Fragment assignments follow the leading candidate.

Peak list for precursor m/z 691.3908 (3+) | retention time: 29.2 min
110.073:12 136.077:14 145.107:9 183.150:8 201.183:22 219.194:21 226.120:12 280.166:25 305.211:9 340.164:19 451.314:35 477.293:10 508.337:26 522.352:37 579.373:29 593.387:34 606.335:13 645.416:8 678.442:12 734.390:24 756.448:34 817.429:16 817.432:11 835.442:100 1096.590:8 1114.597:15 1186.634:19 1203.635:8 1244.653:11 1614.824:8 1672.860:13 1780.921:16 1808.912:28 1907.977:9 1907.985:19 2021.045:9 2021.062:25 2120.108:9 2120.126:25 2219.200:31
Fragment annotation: [(451.314, "y1 +K[iTRAQ8plex]"), (522.352, "y2 +A"), (593.387, "y3 +A"), (756.448, "y4 +Y"), (477.293, "b2 +[iTRAQ8plex]-TA"), (606.335, "b3 +E"), (734.390, "b4 +Q"), (835.442, "b5 +T"), (1203.635, "b9"), (817.432, "b5-H2O"), (1114.597, "b8-H2O"), (136.077, "Y immonium"), (305.211, "whole tag")]
Peptide candidates: {"[iTRAQ8plex]-TAEQTPLSALYAAK[iTRAQ8plex]": "almost certain, 99%"}
Calculated monoisotopic mass: 2071.1775 Da | Mass error: -13.0 ppm | Matched intensity: 43% | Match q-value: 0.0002 | Neutral mass: 2071.151 Da

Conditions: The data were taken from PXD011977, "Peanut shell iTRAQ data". organism=Arachis hypogaea. Proteomic identification and quantitation of peanut shells under different treatment conditions. Samples were iTRAQ-labelled, pooled into two multiplexed sets, and each set was separated into high-pH reversed-phase fractions analysed by LC-MS/MS. Experimental condition: run type: fraction series; material: shell; extract: high-pH reversed-phase peptide fraction; itraq channels: mixed treatment conditions. Enzymatic digestion was performed using trypsin. The measurements were made on TripleTOF 5600.